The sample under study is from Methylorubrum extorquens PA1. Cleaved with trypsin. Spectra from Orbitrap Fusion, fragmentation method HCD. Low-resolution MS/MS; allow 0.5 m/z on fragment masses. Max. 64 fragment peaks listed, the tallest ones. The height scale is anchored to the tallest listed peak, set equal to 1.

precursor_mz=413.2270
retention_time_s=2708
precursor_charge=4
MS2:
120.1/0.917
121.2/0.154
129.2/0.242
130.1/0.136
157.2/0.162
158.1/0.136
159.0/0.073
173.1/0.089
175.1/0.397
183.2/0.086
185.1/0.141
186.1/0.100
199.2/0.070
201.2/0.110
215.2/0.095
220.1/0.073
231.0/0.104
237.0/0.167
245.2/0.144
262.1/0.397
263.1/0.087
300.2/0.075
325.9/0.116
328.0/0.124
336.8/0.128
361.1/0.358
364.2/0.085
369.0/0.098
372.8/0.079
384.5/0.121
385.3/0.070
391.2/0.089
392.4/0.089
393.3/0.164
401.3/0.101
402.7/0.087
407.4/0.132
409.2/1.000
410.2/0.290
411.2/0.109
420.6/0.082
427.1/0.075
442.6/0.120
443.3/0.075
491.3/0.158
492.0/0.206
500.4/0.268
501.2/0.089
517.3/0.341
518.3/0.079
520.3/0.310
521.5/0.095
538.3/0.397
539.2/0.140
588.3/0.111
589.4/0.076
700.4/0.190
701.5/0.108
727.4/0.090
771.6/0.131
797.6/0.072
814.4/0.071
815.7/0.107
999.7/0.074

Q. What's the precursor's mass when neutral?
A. 1648.879 Da. Working: subtract the proton mass 1.00728 from the m/z, then multiply by 4.

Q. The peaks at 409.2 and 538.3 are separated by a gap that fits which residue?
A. The separation is 129.1, consistent with glutamate (E) at residue mass 129.0.

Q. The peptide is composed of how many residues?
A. 15 residues in total.

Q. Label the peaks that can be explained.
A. {"175.1": "y1 +R", "262.1": "y2 +S", "409.2": "y3 +F", "538.3": "y4 +E", "700.4": "b7", "407.4": "b8^2+ +L", "999.7": "b10 +AD", "157.2": "y1-H2O", "245.2": "y2-NH3", "391.2": "y3-H2O", "520.3": "y4-H2O", "491.3": "b10-H2O^2+", "500.4": "b10^2+ or a5", "120.1": "Imm-F", "410.2": "y3 13C", "521.5": "y4-H2O 13C", "539.2": "y4 13C", "701.5": "b7 13C"}

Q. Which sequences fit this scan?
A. GKKVDTALADLEFSR
Probability correct: 0.99
Close rivals: none close

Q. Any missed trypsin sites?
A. The chain stayed uncut after K2 and K3, which makes 2.

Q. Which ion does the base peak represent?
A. m/z 409.2 is y3: the last 3 residues (FSR), charge 1+.

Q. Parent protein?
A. Large ribosomal subunit protein uL22 (rplV, A9W4Q6), residues 38 to 52.

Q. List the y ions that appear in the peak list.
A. y1, y2, y3 and y4.